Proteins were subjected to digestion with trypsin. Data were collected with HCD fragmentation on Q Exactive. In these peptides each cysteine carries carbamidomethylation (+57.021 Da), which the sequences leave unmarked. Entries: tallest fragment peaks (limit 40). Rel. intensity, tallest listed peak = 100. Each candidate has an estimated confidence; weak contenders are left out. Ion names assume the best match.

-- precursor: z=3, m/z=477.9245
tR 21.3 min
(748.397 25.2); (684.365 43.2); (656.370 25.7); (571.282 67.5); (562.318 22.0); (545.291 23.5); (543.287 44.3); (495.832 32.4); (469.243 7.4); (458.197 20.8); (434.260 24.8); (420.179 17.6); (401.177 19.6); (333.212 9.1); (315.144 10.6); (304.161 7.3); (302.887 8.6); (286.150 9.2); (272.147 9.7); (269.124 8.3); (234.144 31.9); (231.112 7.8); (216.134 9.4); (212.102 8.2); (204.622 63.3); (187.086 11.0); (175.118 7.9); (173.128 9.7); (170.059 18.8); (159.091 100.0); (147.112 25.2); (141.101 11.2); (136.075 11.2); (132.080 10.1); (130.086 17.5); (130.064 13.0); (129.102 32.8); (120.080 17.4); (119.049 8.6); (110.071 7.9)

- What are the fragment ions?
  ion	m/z
y1	147.11
y2	234.14
y3	333.21
y4	434.26
y5	562.32
y6	748.40
b2	286.15
b3	401.18
b4	458.20
b5	571.28
b6	684.37
y1-H2O	129.10
y1-NH3	130.09
y2-H2O	216.13
y5-NH3	545.29
b2-NH3	269.12
a5	543.29
a6	656.37
int WQ	315.14
imm. W	159.09

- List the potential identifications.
  ERN(deam)GILWQTVSK
Estimated probability: 98%
Alternatives: none in contention

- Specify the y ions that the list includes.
  y1, y2, y3, y4, y5 and y6.

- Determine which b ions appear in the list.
  b2, b3, b4, b5 and b6.